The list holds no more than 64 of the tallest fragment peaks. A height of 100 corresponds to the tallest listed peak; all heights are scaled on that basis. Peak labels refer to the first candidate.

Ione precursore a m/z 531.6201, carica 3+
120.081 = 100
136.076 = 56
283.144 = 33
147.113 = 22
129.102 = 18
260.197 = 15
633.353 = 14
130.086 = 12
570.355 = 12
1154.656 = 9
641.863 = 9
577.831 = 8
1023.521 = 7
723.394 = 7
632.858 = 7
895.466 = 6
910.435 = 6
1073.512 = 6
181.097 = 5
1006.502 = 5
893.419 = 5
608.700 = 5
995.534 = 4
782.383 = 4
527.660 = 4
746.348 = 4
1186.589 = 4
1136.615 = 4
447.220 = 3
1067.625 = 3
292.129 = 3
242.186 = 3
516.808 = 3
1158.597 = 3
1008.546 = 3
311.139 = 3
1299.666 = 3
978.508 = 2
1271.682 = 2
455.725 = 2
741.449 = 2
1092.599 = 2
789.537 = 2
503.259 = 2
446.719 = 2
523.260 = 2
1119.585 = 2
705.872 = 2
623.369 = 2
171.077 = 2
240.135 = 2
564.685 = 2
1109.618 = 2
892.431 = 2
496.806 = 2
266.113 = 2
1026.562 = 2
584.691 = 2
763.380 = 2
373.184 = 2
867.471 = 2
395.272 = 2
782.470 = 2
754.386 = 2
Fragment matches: imm(F) = 120.08; y1-H2O = 129.10; y1-NH3 = 130.09; imm(Y) = 136.08; y1 = 147.11; y2-H2O = 242.19; y2 = 260.20; a2 = 283.14; int. YQ = 292.13; b2 = 311.14; y6²⁺ = 395.27; y9²⁺ = 577.83; y10-H2O²⁺ = 632.86; y10-NH3²⁺ = 633.35; y10²⁺ = 641.86; y11²⁺ = 723.39; y6 = 789.54; y8 = 1067.63; b8 = 1073.51; y9 = 1154.66
Putative peptide: FYQSYDRLFILK
ID confidence: almost certain, 99%
Intensity explained: 71% | Cleavages seen: 8 of 11 | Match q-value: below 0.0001 | From protein: Phosphatidylinositol 5-phosphate 4-kinase type-2 alpha isoform X1 (LOC113493839, A0A7E5VHE1) | Taxon: Trichoplusia ni | Measured neutral mass: 1591.838 Da | Order not shown by the fragments: Y5-D6, R7-L8, F9-I10

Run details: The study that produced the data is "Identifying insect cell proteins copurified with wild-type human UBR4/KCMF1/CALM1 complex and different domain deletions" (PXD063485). Origin (species): Trichoplusia ni. Sample conditions: strain: High Five cells; material: purified recombinant human UBR4/KCMF1/CALM1 complex with copurified insect proteins; extract: HisTrap affinity and size-exclusion purification. Proteins were subjected to digestion with trypsin. The instrument in this experiment was Orbitrap Exploris 480; ions were fragmented by HCD.